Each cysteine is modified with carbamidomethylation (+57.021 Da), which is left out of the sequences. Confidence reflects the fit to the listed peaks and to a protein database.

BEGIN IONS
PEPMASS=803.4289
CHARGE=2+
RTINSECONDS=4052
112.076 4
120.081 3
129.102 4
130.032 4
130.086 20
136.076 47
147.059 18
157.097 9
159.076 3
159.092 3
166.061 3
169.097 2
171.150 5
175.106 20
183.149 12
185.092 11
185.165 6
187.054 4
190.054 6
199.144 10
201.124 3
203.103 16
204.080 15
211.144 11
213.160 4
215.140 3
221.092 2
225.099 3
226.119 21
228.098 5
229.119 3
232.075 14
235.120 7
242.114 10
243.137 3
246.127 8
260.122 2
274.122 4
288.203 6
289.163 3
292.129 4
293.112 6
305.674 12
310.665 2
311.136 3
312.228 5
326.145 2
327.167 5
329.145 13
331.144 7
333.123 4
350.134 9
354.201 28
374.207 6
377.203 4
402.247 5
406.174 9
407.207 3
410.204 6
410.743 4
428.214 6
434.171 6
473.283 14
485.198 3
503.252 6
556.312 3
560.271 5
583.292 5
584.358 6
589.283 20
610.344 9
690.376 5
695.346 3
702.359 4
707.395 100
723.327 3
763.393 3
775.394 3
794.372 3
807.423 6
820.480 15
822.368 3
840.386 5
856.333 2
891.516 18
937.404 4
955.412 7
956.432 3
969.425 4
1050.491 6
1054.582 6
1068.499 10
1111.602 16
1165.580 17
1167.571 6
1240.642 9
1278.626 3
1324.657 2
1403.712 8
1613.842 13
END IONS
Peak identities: 288.203 is y2; 763.393 is y7; 1165.580 is y11; 583.292 is y11(2+); 199.144 is b2; 312.228 is b3; 695.346 is y13-H2O(2+); 171.150 is a2; 120.081 is Imm-F
Top hit: VVLEPSFATSTADLR (confidence 90%)
Molecular formula: C71H116N18O24
Calculated monoisotopic mass: 1604.8410 Da
Matched intensity: 7%
Backbone bonds with an ion: 5 of 14
Precursor neutral mass: 1604.843 Da
Order taken from the database: P5-A8, T9-D13, L14-R15

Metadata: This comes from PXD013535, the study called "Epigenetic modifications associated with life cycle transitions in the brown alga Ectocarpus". The sample was obtained from Ectocarpus siliculosus. Sample conditions: strain: Ec32; material: histones from isolated nuclei; extract: acid-extracted histones, SDS-PAGE gel band, protease digest. The proteins had been digested by trypsin. The spectra come from Q Exactive HF-X, and fragmentation was by HCD.